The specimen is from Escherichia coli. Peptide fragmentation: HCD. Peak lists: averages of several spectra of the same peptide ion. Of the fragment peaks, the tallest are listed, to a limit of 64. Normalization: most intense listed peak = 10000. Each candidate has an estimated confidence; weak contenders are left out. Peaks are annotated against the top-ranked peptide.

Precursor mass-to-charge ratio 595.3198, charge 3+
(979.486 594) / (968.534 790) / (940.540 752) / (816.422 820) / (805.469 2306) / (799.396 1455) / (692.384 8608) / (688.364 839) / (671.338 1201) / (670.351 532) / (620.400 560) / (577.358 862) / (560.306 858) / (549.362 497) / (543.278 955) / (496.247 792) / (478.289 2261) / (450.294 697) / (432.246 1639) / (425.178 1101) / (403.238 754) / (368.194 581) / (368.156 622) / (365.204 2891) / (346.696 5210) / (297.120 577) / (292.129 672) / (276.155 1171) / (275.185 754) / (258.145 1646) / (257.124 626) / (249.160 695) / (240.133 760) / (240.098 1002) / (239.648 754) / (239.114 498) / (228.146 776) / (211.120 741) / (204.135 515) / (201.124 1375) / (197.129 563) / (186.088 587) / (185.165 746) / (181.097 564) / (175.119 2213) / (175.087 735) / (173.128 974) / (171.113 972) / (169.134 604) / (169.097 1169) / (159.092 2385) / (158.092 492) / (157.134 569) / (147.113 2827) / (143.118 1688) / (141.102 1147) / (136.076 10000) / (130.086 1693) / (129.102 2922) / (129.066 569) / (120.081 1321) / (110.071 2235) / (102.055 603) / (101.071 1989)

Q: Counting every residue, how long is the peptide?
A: A total of 15 residues.

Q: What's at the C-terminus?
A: K, lysine.

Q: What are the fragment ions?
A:
y1	147.113
y2	276.155
y4	432.246
y5	560.306
y6	688.364
y7	816.422
y8	979.486
b2	228.146
b3	365.204
b4	478.289
b4^2	239.648
b5	577.358
b6	692.384
b6^2	346.696
b7	805.469
b7^2	403.238
b8	968.534
y1-18	129.102
y1-17	130.086
y2-18	258.145
y5-17	543.278
y6-18	670.351
y6-17	671.338
y7-17	799.396
b2-17	211.120
a4	450.294
a5	549.362
a8	940.540
internal-QG-28	158.092
internal-QG	186.088
internal-QQ	257.124
internal-YQ	292.129
imm(Q)	101.071
imm(E)	102.055
imm(H)	110.071
imm(Y)	136.076

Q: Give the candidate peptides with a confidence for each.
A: ARHLVDLYQQQGVEK
Est. probability: 0.99
Lower-ranked matches: -